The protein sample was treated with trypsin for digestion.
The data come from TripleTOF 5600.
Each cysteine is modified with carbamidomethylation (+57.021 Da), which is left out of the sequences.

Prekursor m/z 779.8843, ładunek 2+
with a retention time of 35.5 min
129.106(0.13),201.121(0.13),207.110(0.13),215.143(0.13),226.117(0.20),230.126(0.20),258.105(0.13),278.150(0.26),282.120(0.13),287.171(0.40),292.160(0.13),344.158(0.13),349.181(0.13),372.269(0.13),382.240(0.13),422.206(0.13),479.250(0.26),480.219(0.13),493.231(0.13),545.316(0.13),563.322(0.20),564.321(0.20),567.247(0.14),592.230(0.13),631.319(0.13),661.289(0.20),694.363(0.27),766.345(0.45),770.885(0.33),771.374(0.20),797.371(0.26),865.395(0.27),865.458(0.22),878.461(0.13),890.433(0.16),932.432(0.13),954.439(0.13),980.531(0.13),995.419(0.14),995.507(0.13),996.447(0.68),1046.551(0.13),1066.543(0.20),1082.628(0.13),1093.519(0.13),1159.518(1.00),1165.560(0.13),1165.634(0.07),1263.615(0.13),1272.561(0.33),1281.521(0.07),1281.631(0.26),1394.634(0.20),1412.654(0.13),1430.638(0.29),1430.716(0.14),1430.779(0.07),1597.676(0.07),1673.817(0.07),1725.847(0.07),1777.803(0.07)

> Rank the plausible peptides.
KGTLYMVSDAAGSMK, 99%

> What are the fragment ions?
278.150 y2, 287.171 b3, 382.240 b4-H2O, 422.206 y4, 545.316 b5-H2O, 563.322 b5, 661.289 y7-H2O, 694.363 b6, 766.345 y8, 770.885 parent-H2O++, 771.374 parent-NH3++, 865.395 y9, 996.447 y10, 1066.543 b10, 1159.518 y11, 1263.615 b13-H2O, 1281.631 b13, 1394.634 b14-H2O, 1412.654 b14, 1430.638 y14

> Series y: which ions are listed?
y2, y4, y8, y9, y10, y11 and y14.

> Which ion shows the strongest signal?
The identity of the m/z 1159.518 peak is y11: the last 11 residues (YMVSDAAGSMK), charge 1+.

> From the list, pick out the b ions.
b3, b5, b6, b10, b13 and b14.